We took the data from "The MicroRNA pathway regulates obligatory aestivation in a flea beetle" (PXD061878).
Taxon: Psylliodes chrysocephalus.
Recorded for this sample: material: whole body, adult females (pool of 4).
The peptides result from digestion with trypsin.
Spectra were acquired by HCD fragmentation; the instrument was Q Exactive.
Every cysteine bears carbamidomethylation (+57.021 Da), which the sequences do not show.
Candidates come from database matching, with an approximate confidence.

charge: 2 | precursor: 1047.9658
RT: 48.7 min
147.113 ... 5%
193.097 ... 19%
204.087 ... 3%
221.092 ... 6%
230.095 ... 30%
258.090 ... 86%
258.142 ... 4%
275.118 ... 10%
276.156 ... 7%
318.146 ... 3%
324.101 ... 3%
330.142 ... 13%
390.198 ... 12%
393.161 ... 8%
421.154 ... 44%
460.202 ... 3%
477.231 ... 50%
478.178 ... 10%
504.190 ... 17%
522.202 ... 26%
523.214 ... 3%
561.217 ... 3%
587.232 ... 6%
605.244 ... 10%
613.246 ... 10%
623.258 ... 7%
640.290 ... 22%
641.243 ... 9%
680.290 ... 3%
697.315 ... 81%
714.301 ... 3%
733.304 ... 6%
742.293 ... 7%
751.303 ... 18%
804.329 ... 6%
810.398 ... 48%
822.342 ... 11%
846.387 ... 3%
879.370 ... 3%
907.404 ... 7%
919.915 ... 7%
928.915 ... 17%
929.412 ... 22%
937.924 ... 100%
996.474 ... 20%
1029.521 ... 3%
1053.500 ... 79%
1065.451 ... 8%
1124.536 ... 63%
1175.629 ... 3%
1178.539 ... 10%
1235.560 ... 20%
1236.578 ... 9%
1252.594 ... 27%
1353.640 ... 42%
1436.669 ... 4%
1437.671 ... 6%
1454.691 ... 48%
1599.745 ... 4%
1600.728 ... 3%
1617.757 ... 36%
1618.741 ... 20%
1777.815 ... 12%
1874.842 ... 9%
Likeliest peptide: GYPCYTTQAGWLGYSNEK (0.99)
Elemental formula: C94H131N23O30S
Theoretical neutral mass: 2093.9153 Da
Intensity explained: 84%
Backbone bonds with an ion: 16 of 17
Species: Psylliodes chrysocephalus
Measured neutral mass: 2093.917 Da
Matched peaks: {"147.113": "y_1", "276.156": "y_2", "390.198": "y_3", "477.231": "y_4", "640.290": "y_5", "697.315": "y_6", "810.398": "y_7", "996.474": "y_8", "1053.500": "y_9", "1124.536": "y_10", "1252.594": "y_11", "1353.640": "y_12", "1454.691": "y_13", "1617.757": "y_14", "1874.842": "y_16", "937.924": "y_16++", "221.092": "b_2", "318.146": "b_3", "478.178": "b_4", "641.243": "b_5", "742.293": "b_6", "258.142": "y_2-H2O", "460.202": "y_4-NH3", "680.290": "y_6-NH3", "1235.560": "y_11-NH3", "1436.669": "y_13-H2O", "1437.671": "y_13-NH3", "1599.745": "y_14-H2O", "1600.728": "y_14-NH3", "928.915": "y_16-H2O++", "929.412": "y_16-NH3++", "193.097": "a_2", "613.246": "a_5", "230.095": "internal PC-CO", "258.090": "internal PC", "324.101": "internal CY", "421.154": "internal YPC", "522.202": "internal PCYT", "751.303": "internal PCYTTQ"}